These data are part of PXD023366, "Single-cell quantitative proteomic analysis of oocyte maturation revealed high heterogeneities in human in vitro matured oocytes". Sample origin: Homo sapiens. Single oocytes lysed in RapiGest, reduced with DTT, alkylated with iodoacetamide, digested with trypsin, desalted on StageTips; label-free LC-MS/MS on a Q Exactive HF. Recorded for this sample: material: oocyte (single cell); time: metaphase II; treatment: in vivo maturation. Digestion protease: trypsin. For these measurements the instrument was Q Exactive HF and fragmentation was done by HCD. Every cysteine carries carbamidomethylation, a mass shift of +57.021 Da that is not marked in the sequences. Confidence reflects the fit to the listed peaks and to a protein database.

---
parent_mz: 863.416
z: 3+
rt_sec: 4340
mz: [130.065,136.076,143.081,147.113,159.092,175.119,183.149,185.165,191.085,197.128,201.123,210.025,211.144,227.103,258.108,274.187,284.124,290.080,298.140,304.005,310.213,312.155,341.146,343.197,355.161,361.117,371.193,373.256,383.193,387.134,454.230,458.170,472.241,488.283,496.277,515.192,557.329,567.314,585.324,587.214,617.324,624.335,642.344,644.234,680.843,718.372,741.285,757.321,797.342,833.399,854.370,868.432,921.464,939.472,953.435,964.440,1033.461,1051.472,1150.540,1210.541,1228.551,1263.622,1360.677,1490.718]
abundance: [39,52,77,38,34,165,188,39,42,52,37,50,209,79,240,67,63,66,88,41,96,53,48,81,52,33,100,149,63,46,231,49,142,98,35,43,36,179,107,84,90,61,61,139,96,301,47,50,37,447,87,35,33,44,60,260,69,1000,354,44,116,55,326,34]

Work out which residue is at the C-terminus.
That is arginine (R).

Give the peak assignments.
175.119 y1 +R | 274.187 y2 +V | 373.256 y3 +V | 488.283 y4 +D | 617.324 y5 +E | 718.372 y6 +T | 833.399 y7 +D | 964.440 y8 +M | 1051.472 y9 +S | 1150.540 y10 +V | 1263.622 y11 +L | 1360.677 y12 +P | 680.843 y12^2+ | 143.081 b2 +AA | 258.108 b3 +D | 371.193 b4 +L | 472.241 b5 +T | 585.324 b6 +L | 642.344 b7 +G | 868.432 b9 +PE | 939.472 b10 +A | 1228.551 b12 +CE | 1033.461 y9-H2O | 454.230 b5-H2O | 567.314 b6-H2O | 624.335 b7-H2O | 921.464 b10-H2O | 1210.541 b12-H2O | 343.197 a4 | 557.329 a6 | 183.149 PL-CO internal | 211.144 PL internal | 227.103 PE internal | 284.124 GPE internal | 290.080 CE internal | 298.140 PEA internal | 310.213 PLV internal | 355.161 GPEA internal | 361.117 EAC internal | 387.134 CEP internal | 458.170 PEAC internal | 587.214 PEACE internal

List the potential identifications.
AADLTLGPEACEPLVSMDTEDVVR, probability 99%

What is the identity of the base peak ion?
Peak m/z 1051.472 -> y9: the last 9 residues (SMDTEDVVR), charge 1+.

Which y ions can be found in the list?
y1, y2, y3, y4, y5, y6, y7, y8, y9, y10, y11 and y12.